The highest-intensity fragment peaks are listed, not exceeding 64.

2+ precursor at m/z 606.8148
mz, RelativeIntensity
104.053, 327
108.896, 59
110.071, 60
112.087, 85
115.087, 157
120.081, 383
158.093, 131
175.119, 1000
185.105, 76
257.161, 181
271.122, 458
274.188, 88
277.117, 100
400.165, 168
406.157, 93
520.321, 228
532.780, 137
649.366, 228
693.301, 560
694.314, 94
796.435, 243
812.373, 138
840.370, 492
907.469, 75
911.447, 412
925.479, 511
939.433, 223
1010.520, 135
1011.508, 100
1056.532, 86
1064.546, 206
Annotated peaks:
| m/z | ion |
|---|---|
| 175.119 | y1+ +R |
| 274.188 | y2+ +V |
| 520.321 | y4+ +FV |
| 649.366 | y5+ +E |
| 796.435 | y6+ +F |
| 925.479 | y7+ +E |
| 693.301 | b5+ |
| 840.370 | b6+ +F |
| 939.433 | b7+ +V |
| 158.093 | y1-NH3+ |
| 257.161 | y2-NH3+ |
| 907.469 | y7-H2O+ |
| 1064.546 | y8-NH3+ |
| 532.780 | y8-NH3++ |
| 271.122 | b2-NH3+ |
| 400.165 | b3-NH3+ |
| 812.373 | a6+ |
| 911.447 | a7+ |
| 277.117 | EF internal |
| 406.157 | EFE internal |
| 104.053 | Imm-M |
| 112.087 | Imm-R-NH3 |
| 120.081 | Imm-F |
Peptide: MREFEFVVR
Est. probability: 0.99
Alternative assignments: n/a
PTMs: none
Monoisotopic mass: 1211.6121 Da
Precursor error: +2.4 ppm
Matched intensity: 89%
Bonds covered: 7 of 8
Precursor neutral mass: 1211.615 Da
Residues the ladder does not order: M1-R2

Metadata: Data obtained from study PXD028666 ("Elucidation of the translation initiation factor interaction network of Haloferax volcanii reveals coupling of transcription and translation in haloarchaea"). The sample derives from Haloferax volcanii. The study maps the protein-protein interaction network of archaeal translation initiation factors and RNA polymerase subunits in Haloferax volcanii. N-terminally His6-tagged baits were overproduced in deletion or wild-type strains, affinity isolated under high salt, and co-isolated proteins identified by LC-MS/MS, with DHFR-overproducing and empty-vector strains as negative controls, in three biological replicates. Recorded for this sample: material: cytoplasmic extract, nickel affinity eluate; extract: His6-tag co-affinity isolation, tryptic digest. The protein sample was treated with trypsin for digestion. Acquisition details: instrument LTQ Orbitrap Velos, fragmentation HCD.